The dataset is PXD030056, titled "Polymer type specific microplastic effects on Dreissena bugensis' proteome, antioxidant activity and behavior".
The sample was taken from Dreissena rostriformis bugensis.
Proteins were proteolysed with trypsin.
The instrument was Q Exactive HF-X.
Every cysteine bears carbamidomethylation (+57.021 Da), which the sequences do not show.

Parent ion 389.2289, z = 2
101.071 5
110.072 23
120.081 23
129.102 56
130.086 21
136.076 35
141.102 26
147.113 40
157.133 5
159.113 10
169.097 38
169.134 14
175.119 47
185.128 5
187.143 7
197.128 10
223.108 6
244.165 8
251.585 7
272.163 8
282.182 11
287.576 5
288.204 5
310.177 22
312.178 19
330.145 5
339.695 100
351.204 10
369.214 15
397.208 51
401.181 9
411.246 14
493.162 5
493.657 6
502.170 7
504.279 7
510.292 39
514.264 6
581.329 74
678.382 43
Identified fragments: {"y1": 147.113, "y2": 310.177, "y3": 397.208, "y4": 510.292, "y5": 581.329, "y6": 678.382, "y6 2+": 339.695, "b2": 197.128, "y1-H2O": 129.102, "y1-NH3": 130.086, "a2": 169.134, "int PA-CO": 141.102, "int AI-CO": 157.133, "int PA": 169.097, "int AI": 185.128, "int AIS": 272.163, "int PAI": 282.182, "int PAIS": 369.214, "imm(Y)": 136.076}
Ranking:
1) VPAISYK: firm
PTMs: none
Formula: C37H60N8O10
Theoretical neutral mass: 776.4432 Da
Mass error: +0.0 ppm
Backbone bonds with an ion: 6 of 6
Protein match: Carboxypeptidase (DPMN_057838, A0A9D4C0Z6)
Position in protein: 212-218
Peptide ends: one end was not made by the enzyme
Residues the ladder does not order: none